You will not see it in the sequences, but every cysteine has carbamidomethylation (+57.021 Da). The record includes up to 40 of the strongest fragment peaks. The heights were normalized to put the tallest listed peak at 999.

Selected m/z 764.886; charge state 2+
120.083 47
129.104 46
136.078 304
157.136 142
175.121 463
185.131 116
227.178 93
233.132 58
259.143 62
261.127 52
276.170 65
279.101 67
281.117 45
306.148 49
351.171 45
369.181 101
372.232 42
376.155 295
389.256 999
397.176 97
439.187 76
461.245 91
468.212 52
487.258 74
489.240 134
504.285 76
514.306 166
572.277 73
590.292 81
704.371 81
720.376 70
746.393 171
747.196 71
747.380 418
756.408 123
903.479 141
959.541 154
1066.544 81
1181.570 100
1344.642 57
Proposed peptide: ALYDYFNQPLER
Confidence: very high
Formula: C71H101N17O21; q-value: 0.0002; Source protein: Mevalonate kinase (mvk, A0AAW8R9G5); Organism: Carnobacterium divergens; Observed mass: 1527.757 Da; Order not fixed by the main ion series: A1-L2, N7-Q8, P9-E11
Ion assignments: y1 = 175.12 | y4 = 514.31 | y6 = 756.41 | y7 = 903.48 | y8 = 1066.54 | y9 = 1181.57 | y10 = 1344.64 | b2 = 185.13 | a2 = 157.14 | imm(F) = 120.08 | imm(Y) = 136.08

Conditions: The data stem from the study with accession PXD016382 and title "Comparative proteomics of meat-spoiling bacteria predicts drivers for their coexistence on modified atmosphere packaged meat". The peptides come from proteins digested with trypsin. Run on Q Exactive HF-X, fragmented with HCD.